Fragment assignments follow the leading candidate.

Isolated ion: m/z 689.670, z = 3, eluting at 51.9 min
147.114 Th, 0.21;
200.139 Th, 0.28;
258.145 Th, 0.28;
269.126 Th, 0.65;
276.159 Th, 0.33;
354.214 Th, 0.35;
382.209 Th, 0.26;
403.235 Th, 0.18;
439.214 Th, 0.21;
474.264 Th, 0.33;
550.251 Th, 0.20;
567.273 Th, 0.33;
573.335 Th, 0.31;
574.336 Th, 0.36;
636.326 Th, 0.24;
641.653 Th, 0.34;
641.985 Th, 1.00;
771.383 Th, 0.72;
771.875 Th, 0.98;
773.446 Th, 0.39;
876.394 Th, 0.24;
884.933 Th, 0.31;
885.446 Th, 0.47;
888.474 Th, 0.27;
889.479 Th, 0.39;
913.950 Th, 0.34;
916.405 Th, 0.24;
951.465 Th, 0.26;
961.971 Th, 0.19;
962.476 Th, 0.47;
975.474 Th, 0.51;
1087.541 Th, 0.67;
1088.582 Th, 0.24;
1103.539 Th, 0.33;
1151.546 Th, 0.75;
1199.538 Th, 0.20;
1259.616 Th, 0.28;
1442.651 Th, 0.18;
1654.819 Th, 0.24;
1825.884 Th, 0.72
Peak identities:
| m/z | ion |
|---|---|
| 147.114 | y1 |
| 258.145 | y2-18 |
| 269.126 | internal PGN |
| 276.159 | y2 |
| 382.209 | internal PGNI |
| 439.214 | y3 |
| 474.264 | b10-18^2+ |
| 550.251 | y4-17 |
| 567.273 | y4 |
| 641.653 | y16^3+ |
| 771.383 | y12^2+ |
| 884.933 | y14^2+ |
| 916.405 | y7 |
| 961.971 | y16^2+ |
| 1199.538 | y9 |
| 1442.651 | y11 |
| 1654.819 | y13 |
| 1825.884 | y15 |
Suggested sequence: GSPGNIVSRPWSFDQYEK [near certain]
PTMs: none; Elemental formula: C93H135N25O29; Calculated mass: 2065.9858 Da; Explained intensity: 39%; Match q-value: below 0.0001; Order not shown by the fragments: G1-S2, S8-R9, P10-W11, S12-D14

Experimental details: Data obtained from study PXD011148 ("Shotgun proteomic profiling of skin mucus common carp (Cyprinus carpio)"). The sample was obtained from Cyprinus carpio. Sample details: material: skin mucus; treatment: Ichthyophthirius multifiliis exposure by cohabitation; time: 9 days post-exposure; group: exposed 9 days. Cleavage enzyme: trypsin. Spectra were acquired on TripleTOF 5600.